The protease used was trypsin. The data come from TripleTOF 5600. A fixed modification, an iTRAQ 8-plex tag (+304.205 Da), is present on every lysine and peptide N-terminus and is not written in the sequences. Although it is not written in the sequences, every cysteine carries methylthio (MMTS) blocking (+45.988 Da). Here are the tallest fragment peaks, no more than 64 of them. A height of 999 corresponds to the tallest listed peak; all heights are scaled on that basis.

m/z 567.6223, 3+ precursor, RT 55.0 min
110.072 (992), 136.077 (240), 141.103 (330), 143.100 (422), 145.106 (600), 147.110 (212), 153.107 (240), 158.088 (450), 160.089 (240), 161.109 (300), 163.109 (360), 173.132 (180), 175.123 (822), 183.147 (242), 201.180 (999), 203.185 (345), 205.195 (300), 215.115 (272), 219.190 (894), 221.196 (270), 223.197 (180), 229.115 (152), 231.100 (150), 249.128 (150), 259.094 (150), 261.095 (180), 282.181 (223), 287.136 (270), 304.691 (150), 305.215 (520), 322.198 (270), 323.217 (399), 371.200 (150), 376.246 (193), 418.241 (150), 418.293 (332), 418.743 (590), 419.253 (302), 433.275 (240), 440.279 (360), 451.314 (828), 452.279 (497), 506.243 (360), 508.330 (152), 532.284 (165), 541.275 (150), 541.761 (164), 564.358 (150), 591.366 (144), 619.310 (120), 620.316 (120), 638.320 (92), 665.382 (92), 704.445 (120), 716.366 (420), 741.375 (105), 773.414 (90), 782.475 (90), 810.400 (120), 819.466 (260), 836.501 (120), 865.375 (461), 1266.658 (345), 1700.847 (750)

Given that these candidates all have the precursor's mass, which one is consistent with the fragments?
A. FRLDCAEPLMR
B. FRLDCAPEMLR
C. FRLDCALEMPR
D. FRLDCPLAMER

D, peptide FRLDCPLAMER.

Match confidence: near certain, 99%
Marked peaks:
287.14  y2-NH3
304.69  b2++
418.74  b4++
452.28  b1
506.24  y4
591.37  b2-NH3
704.45  b3-NH3
716.37  y6
819.47  b4-NH3
836.50  b4
865.38  y7
1266.66  b8
1700.85  p